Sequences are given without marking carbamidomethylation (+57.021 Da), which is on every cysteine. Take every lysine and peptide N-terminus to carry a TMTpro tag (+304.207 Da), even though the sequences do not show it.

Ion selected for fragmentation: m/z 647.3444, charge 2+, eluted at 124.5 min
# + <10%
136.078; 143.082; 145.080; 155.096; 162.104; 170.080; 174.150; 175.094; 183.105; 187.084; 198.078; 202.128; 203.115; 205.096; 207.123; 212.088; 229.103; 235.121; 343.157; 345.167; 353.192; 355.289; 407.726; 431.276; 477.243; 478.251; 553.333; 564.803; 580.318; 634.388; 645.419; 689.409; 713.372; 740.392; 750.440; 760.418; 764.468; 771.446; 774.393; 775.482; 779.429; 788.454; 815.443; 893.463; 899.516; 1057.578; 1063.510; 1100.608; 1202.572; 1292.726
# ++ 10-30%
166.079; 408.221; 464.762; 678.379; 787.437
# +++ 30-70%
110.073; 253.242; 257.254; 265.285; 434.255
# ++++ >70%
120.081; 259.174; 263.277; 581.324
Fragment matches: 713.372 y6, 434.255 b1, 581.324 b2, 678.379 b3, 815.443 b4, 408.221 b4++, 464.762 b5++, 1057.578 b6, 564.803 b7++, 553.333 a2, 787.437 a4, 477.243 internal PHLE, 110.073 H immonium, 120.081 F immonium
First choice: EFPHLEAF, 0.98
Precursor mass error: +1.3 ppm
Matched intensity: 41%
Bond coverage: 7 of 7
Precursor neutral mass: 1292.674 Da
Cleavage: one end was not made by the enzyme

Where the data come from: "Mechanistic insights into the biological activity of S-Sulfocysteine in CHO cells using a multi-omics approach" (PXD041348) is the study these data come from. The sample was taken from Cricetulus griseus. Cleaved with trypsin. Acquired on timsTOF Pro.